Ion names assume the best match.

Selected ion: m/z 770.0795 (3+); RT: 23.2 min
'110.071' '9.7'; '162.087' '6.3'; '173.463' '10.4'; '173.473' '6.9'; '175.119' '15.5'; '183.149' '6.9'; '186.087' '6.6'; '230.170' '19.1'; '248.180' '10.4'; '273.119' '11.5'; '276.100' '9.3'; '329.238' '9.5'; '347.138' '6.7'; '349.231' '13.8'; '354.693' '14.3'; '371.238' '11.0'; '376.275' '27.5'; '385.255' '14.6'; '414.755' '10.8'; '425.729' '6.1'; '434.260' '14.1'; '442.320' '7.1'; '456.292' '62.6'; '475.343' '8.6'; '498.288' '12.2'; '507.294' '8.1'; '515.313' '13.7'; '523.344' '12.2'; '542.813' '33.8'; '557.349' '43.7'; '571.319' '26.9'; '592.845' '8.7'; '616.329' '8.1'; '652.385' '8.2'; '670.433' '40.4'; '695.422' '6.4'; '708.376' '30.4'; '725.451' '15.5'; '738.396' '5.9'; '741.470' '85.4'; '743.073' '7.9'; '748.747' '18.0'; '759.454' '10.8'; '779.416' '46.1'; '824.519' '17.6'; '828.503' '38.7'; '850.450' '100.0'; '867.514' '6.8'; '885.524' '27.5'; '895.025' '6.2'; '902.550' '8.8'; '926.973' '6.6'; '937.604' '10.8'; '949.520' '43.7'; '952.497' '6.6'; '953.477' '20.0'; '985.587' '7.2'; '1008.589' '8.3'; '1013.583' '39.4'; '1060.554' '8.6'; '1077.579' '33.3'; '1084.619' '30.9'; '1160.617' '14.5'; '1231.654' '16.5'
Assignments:
| m/z | ion |
|---|---|
| 110.071 | immonium H |
| 175.119 | y1 |
| 186.087 | internal-GQ |
| 230.170 | whole tag |
| 273.119 | internal-SGQ |
| 276.100 | internal-M[+15.9949]Q |
| 329.238 | b1 |
| 347.138 | internal-QAM[+15.9949] |
| 354.693 | y6²⁺ |
| 385.255 | y3 |
| 425.729 | y8²⁺ |
| 442.320 | b2 |
| 456.292 | y4 |
| 557.349 | b3 |
| 571.319 | y5 |
| 670.433 | b4 |
| 708.376 | y6 |
| 741.470 | b5 |
| 748.747 | precursor-CH4SO³⁺ |
| 779.416 | y7 |
| 828.503 | b6 |
| 850.450 | y8 |
| 867.514 | b7-H2O |
| 885.524 | b7 |
| 926.973 | b16²⁺ |
| 949.520 | y9 |
| 985.587 | a8 |
| 1013.583 | b8 |
| 1060.554 | y10-NH3 |
| 1077.579 | y10 |
| 1084.619 | b9 |
| 1160.617 | y11-CH4SO |
| 1231.654 | b10 |
Sequences that fit:
1) [+229.1629]-VLDLASGQAM[+15.9949]QVAAHDAPIR - 99%
Modifications: a TMT 6/10/11-plex tag on the N-terminus and oxidation on M10; Chemical formula: C96[13C]4H167N28[15N]O31S; Calculated monoisotopic mass: 2307.2208 Da; Precursor mass error: -1.8 ppm; From protein: mRNA export factor GLE2 (GLE2, G0SEA3); Residues: 104-123; Species: Chaetomium thermophilum; Measured neutral mass: 2307.217 Da

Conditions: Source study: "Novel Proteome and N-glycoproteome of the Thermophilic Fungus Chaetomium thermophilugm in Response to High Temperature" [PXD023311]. The sample is from Thermochaetoides thermophila. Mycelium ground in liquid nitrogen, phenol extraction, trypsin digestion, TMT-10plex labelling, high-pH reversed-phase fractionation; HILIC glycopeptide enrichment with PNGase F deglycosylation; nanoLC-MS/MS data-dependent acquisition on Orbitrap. Proteins were subjected to digestion with trypsin. Spectra were acquired by HCD fragmentation; the instrument was Q Exactive Plus.